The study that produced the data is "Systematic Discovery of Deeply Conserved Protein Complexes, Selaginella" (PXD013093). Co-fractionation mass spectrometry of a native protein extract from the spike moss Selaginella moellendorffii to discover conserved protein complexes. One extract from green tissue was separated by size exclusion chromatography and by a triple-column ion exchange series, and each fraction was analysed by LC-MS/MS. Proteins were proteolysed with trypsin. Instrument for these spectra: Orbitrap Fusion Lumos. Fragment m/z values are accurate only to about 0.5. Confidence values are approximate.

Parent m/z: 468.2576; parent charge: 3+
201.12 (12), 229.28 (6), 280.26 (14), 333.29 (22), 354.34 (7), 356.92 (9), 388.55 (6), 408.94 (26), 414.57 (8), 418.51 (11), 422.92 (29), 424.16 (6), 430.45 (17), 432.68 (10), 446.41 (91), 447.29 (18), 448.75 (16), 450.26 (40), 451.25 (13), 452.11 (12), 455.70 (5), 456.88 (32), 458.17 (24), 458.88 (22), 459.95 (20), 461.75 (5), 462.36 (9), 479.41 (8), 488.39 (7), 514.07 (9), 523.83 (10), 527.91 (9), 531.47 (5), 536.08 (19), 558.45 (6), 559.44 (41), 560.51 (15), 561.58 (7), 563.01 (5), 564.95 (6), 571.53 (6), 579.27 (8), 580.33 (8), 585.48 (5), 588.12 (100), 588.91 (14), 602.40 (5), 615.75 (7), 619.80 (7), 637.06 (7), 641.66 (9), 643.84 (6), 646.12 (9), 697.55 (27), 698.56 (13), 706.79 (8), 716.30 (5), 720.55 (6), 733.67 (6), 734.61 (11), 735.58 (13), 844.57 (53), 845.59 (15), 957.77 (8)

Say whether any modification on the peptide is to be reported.
No, nothing to report.

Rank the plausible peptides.
DLKPENFLLADK
Estimated confidence: 0.99

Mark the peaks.
b2 = 229.28, y5^2 = 280.26, y3 = 333.29, b7^2 = 422.92, y4 = 446.41, y4 iso1 = 447.29, p-H2O^3 = 462.36, b8^2 = 479.41, y9^2 = 523.83, b9^2 = 536.08, y5 = 559.44, y5 iso1 = 560.51, b10^2 = 571.53, y10^2 = 588.12, b6 = 697.55, b6 iso1 = 698.56, b7 = 844.57, b7 iso1 = 845.59, b8 = 957.77

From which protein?
non-specific serine/threonine protein kinase (CPK17-2_2, D8S806), residues 217 to 228; the same sequence is also encoded elsewhere (other genes: 1).

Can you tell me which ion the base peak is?
m/z 588.12: y10^2, the last 10 residues (KPENFLLADK), charge 2+.

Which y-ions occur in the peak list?
y3, y4, y5, y9 and y10.

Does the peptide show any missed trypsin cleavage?
It has none.